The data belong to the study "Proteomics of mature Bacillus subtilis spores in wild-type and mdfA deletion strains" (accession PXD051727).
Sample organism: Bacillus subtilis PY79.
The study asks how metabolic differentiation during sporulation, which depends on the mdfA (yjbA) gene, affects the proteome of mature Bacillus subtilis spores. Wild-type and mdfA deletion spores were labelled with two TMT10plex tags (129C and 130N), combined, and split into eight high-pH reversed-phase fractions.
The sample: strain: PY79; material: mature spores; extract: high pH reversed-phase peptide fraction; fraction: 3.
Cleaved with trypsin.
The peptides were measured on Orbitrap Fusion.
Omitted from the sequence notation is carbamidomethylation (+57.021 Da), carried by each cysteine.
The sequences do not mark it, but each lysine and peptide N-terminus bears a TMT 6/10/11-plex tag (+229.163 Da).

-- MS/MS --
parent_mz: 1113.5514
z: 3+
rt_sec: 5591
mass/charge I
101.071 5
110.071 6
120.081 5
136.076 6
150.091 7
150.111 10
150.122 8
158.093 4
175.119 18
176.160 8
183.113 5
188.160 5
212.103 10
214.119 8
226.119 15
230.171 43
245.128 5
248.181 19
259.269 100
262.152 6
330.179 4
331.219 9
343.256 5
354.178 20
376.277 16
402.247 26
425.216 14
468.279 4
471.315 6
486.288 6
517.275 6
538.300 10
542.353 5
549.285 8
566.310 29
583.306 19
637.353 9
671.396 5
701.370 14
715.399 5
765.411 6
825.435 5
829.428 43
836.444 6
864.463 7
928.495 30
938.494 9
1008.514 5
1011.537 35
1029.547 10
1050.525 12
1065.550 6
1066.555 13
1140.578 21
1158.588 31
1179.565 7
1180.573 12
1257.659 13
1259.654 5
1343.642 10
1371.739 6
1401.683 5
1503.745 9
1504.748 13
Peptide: LQDDQVTEVILATN(+0.98)PN(+0.98)IEGEATAM(+15.99)YISR
Chance of being right: 35%
Lower-ranked matches: LQDDQVTEVILATNPN(+0.98)IEGEATAM(+15.99)YISR isolated at M+1 (prob. 15%); LQDDQVTEVILATN(+0.98)PNIEGEATAM(+15.99)YISR isolated at M+1 (prob. 10%)
Observed mass: 3337.632 Da
Marked peaks (top candidate):
m/z 101.071: immonium Q
m/z 136.076: immonium Y
m/z 158.093: y1-17
m/z 175.119: y1
m/z 230.171: cleaved tag
m/z 245.128: y2-17
m/z 262.152: y2
m/z 343.256: b1
m/z 471.315: b2
m/z 538.300: y4
m/z 701.370: b4
m/z 829.428: b5
m/z 864.463: y8-64
m/z 928.495: b6
m/z 1011.537: b7-18
m/z 1029.547: b7
m/z 1050.525: y10-64
m/z 1140.578: b8-18
m/z 1158.588: b8
m/z 1179.565: y11-64
m/z 1257.659: b9